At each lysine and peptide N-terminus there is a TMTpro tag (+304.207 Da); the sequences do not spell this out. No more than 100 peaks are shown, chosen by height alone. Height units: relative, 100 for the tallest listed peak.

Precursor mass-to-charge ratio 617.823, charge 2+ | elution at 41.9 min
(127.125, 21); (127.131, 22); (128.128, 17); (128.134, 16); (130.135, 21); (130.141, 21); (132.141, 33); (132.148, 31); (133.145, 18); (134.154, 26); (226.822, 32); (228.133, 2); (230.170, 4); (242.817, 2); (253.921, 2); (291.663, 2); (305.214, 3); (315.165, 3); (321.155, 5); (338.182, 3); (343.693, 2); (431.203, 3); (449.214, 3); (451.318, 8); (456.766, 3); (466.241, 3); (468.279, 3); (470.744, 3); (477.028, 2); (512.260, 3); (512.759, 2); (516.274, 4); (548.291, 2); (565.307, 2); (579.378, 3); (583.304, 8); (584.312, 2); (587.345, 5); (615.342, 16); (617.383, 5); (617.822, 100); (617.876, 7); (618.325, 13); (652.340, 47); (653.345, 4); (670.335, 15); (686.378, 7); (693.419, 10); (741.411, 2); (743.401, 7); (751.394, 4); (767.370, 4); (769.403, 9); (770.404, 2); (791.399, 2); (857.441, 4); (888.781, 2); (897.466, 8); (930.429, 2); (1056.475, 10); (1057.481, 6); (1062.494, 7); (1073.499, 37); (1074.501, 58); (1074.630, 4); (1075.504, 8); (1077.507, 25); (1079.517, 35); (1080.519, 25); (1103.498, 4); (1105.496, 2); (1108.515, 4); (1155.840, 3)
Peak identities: prec(2+) (617.822), y5 (652.340), reporter (132.141), reporter (132.148), reporter (134.154), reporter (127.131), reporter (130.141), reporter (130.135), reporter (127.125), reporter (133.145), reporter (128.128), reporter (128.134), b3 (670.335), prec(2+) isotope (618.325), b4 (769.403), b2 (583.304), b5 (897.466), y2-NH3 (321.155), b4-H2O (751.394), y6 (767.370), y5 isotope (653.345), whole tag (305.214), y3 (466.241), y2 (338.182), y3-NH3 (449.214), b1 (468.279), internal SVQ (315.165), a4 (741.411), y4 (565.307), b2 isotope (584.312), b4 isotope (770.404), y4-NH3 (548.291)
Candidate: YDSVQYR
Match confidence: almost certain
PTMs: only the fixed ones
Chemical formula: C49[13C]7H84N12[15N]2O17
Calculated mass: 1233.6314 Da
Matched intensity: 56%
Species: Bdellovibrio bacteriovorus
Measured neutral mass: 1233.631 Da
Stretches of unproven order: Y6-R7

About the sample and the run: The sample is from Bdellovibrio bacteriovorus HD100. Experimental condition: strain: HD100 and K-12 MG1655; material: cell pellet; genotype: wild type; medium: Ca/HEPES buffer. Digestion of the proteins employed trypsin. The instrument used was Orbitrap Fusion Lumos.